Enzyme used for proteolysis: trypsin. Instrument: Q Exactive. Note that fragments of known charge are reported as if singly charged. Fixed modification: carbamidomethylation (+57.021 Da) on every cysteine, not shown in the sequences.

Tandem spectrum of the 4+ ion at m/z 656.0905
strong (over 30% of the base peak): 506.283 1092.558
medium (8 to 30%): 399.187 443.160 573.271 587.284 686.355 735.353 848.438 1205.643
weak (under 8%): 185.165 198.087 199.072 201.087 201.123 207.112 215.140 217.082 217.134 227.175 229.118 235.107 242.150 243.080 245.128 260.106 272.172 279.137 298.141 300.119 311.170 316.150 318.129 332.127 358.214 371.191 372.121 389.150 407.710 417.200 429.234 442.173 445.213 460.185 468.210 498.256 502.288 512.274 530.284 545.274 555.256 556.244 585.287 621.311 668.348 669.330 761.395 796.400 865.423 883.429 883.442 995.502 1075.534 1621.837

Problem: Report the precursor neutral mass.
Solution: 2620.333 Da, which is the difference m/z − 1.00728 multiplied by 4.

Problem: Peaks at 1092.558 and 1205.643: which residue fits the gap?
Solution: The two peaks differ by 113.085; this matches leucine or isoleucine (L/I), residue mass 113.084.

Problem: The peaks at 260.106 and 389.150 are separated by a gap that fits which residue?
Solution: The residue matching the gap of 129.044 is glutamate (E), residue mass 129.043.

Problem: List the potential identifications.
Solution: {"QMEALLQSVTDTVLPFLNDPHPR": 0.99}

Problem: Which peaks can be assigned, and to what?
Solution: 199.07 internal-TD-H2O | 201.09 internal-EA | 201.12 internal-VT | 217.08 internal-TD | 217.13 internal-PF-CO | 227.18 internal-LL | 242.15 internal-LQ | 243.08 b(2)-NH3 | 245.13 internal-PF | 260.11 b(2) | 272.17 y(2) | 298.14 internal-VTD-H2O | 300.12 internal-TDT-H2O | 316.15 internal-VTD | 318.13 internal-TDT | 332.13 internal-MEA | 358.21 internal-LPF | 372.12 b(3)-NH3 | 389.15 b(3) | 417.20 internal-VTDT | 429.23 internal-DTVL | 442.17 b(4)-H2O | 443.16 b(4)-NH3 | 445.21 internal-MEAL | 460.19 b(4) | 498.26 y(8)++ | 506.28 y(4) | 545.27 a(5) | 555.26 b(5)-H2O | 556.24 b(5)-NH3 | 573.27 b(5) | 587.28 internal-PFLND | 621.31 y(5) | 668.35 b(6)-H2O | 669.33 b(6)-NH3 | 686.36 b(6) | 735.35 y(6) | 796.40 b(7)-H2O | 848.44 y(7) | 883.43 b(8)-H2O | 995.50 y(8) | 1075.53 y(9)-NH3 | 1092.56 y(9) | 1205.64 y(10) | 1621.84 y(14)

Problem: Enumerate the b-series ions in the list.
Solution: b2, b3, b4, b5 and b6.

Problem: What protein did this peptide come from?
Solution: Importin-5 (NEMVEDRAFT_v1g235624, A7SKV7), residues 376 to 398.

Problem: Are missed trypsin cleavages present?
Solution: No missed sites.